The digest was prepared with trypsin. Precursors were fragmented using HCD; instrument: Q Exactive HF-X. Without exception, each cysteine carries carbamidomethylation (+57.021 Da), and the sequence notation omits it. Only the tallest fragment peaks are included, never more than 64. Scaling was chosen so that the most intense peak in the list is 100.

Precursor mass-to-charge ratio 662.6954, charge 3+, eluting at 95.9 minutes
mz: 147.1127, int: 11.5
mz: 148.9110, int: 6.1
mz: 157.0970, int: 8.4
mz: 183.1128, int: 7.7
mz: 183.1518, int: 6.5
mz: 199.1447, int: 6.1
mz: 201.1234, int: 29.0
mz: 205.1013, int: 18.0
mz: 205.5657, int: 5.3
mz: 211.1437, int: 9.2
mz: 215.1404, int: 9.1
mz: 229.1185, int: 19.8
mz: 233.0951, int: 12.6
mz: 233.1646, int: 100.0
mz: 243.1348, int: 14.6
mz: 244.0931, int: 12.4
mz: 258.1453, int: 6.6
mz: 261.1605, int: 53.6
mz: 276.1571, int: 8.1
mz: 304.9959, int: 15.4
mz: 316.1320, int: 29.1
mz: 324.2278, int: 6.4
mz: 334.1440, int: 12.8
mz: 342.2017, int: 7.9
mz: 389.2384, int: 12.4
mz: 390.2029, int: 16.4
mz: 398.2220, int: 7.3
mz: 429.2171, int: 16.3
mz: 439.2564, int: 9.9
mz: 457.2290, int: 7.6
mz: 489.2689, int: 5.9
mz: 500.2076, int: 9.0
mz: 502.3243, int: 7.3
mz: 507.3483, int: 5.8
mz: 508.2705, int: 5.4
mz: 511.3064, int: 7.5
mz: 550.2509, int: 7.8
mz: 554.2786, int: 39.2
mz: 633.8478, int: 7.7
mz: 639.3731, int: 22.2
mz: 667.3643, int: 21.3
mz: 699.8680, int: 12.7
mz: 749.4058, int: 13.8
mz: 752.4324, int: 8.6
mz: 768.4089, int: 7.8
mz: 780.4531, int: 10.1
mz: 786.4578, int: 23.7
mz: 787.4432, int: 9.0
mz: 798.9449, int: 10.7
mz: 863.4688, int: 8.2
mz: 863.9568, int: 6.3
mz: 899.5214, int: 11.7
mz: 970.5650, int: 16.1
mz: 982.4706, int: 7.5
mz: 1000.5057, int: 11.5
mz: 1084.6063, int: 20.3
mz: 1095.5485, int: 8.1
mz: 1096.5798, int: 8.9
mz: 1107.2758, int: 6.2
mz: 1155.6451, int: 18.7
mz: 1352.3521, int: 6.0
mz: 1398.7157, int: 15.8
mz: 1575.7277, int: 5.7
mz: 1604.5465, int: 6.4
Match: FLEVVDQANAIFHLLEK (secure, 99%)
Mass error: +1.1 ppm
Explained intensity: 57%
Bonds covered: 14 of 16
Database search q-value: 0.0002
Observed mass: 1985.064 Da
Order not shown by the fragments: F1-L2, D6-Q7
Peak identities: 147.1127 y1 | 199.1447 internal-VV | 201.1234 internal-EV-CO | 215.1404 internal-LE-CO | 229.1185 internal-EV | 233.1646 a2 | 243.1348 internal-LE | 244.0931 internal-DQ | 258.1453 y2-H2O | 261.1605 b2 | 276.1571 y2 | 342.2017 internal-LEV | 389.2384 y3 | 390.2029 b3 | 489.2689 b4 | 502.3243 y4 | 633.8478 y11-NH3++ | 639.3731 y5 | 699.8680 y12++ | 749.4058 y13++ | 786.4578 y6 | 798.9449 y14++ | 863.4688 y15++ | 899.5214 y7 | 970.5650 y8 | 1084.6063 y9 | 1155.6451 y10 | 1398.7157 y12